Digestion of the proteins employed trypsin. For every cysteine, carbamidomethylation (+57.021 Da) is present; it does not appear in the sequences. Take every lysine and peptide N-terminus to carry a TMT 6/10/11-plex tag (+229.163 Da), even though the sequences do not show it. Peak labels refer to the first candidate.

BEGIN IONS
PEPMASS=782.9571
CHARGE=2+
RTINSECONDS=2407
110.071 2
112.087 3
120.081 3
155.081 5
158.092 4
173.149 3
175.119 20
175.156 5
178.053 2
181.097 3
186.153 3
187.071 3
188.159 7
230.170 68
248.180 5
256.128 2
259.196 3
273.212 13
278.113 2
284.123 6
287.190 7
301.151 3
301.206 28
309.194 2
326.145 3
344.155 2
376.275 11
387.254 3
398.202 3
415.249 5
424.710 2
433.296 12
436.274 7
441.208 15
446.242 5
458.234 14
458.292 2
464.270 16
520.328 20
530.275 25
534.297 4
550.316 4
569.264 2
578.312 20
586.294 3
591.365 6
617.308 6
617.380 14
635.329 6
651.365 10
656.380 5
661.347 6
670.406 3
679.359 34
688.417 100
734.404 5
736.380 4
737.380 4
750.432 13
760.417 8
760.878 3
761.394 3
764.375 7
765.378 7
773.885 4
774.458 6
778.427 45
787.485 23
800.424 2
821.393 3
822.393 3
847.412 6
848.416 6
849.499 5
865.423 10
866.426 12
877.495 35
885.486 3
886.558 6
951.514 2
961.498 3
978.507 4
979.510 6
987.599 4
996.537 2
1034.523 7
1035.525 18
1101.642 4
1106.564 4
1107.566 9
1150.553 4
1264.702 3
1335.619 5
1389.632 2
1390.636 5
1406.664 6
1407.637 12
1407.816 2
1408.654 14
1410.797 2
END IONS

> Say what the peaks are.
376.28 -> y1 | 433.30 -> y2 | 520.33 -> y3 | 591.37 -> y4 | 688.42 -> y5 | 787.49 -> y6 | 886.56 -> y7 | 987.60 -> y8 | 1101.64 -> y9 | 1264.70 -> y10 | 301.21 -> b1 | 464.27 -> b2 | 578.31 -> b3 | 679.36 -> b4 | 778.43 -> b5 | 877.50 -> b6 | 670.41 -> y5-H2O | 661.35 -> b4-H2O | 760.42 -> b5-H2O | 761.39 -> b5-NH3 | 273.21 -> a1 | 436.27 -> a2 | 550.32 -> a3 | 651.37 -> a4 | 750.43 -> a5 | 849.50 -> a6 | 256.13 -> int. PAS | 278.11 -> int. YN | 230.17 -> intact tag

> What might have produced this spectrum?
AYNTVVPASGK (prob. 0.99)
Probably co-isolated: GQDSFTIQPGER (2+), giving 175.12 -> y1 | 415.25 -> b2 | 458.23 -> y4 | 530.28 -> b3 | 586.29 -> y5 | 617.31 -> b4 | 764.38 -> b5 | 800.42 -> y7 | 865.42 -> b6 | 978.51 -> b7 | 1034.52 -> y9 | 1106.56 -> b8